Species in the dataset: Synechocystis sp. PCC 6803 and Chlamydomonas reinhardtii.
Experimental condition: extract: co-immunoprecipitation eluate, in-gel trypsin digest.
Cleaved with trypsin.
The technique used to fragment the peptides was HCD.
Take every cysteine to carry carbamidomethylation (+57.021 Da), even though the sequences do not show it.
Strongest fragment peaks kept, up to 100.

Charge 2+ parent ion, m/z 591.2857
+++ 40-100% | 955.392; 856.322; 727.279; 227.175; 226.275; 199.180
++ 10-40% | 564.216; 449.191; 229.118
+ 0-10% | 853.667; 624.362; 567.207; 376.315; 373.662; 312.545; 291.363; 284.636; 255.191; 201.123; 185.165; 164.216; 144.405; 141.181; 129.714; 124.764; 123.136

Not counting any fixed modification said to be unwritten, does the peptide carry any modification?
No reportable modification.

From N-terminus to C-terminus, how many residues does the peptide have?
Residues: 9.

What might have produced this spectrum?
LLVEYDNCR - almost certain

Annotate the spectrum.
449.191 y3
564.216 y4
727.279 y5
856.322 y6
955.392 y7
227.175 b2
199.180 a2
201.123 internal VE-CO
229.118 internal VE

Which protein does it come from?
RuBisCO large subunit-binding protein subunit alpha, chloroplastic (Q42694, Chlamydomonas reinhardtii), residues 244 to 252; it is shared, with other genes numbering 1.

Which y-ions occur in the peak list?
y3, y4, y5, y6 and y7.